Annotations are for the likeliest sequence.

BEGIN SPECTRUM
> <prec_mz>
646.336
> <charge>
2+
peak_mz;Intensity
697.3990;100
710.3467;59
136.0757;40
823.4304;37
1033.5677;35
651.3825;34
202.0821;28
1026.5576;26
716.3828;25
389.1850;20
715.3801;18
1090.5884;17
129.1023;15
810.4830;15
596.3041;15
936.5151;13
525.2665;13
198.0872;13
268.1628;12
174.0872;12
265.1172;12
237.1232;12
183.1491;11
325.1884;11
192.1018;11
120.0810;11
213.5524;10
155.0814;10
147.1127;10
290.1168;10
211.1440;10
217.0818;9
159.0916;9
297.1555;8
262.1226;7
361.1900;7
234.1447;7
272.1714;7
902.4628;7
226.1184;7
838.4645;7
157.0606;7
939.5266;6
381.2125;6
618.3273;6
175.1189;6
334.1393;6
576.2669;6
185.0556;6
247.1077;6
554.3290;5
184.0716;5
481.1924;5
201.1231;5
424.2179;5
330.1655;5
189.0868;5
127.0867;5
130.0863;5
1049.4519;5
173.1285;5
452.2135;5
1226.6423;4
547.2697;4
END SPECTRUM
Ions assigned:
imm(F): 120.0810
y1-H2O: 129.1023
y1-NH3: 130.0863
y1: 147.1127
a2: 174.0872
b2-H2O: 184.0716
b2-NH3: 185.0556
b2: 202.0821
y2: 234.1447
GPL internal: 268.1628
y3: 381.2125
b5-NH3: 452.2135
y5: 525.2665
y6: 596.3041
y7: 710.3467
y8: 823.4304
y9: 936.5151
y10: 1033.5677
y11: 1090.5884
Possible sequences:
#1 NSGPLINAGSFSK, probability 0.99
Calculated monoisotopic mass: 1290.6568 Da
Backbone bonds with an ion: 10 of 12
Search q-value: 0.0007
Neutral mass: 1290.657 Da
Order not shown by the fragments: N1-S2, G9-S10

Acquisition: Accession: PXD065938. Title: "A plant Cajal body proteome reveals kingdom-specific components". Source species: Nicotiana benthamiana. The study isolates plant Cajal bodies from Nicotiana benthamiana leaves by fluorescence-activated nuclei and particle sorting of coilin-GFP-labelled particles and profiles them by label-free proteomics against nuclear input and negative-control samples. TurboID proximity labelling with Cajal body proteins as baits, against free TurboID, complements the isolated proteome. The deposited runs are search-engine peak list partitions, each pooling spectra from all samples of one experiment. Experimental condition: material: leaf; extract: streptavidin-enriched biotinylated proteins; treatment: biotin labelling; method: Q Exactive HF, top7; pooled peak list. The digest was prepared with trypsin. Where isotope peaks gave a fragment's charge, it was converted to its singly charged m/z.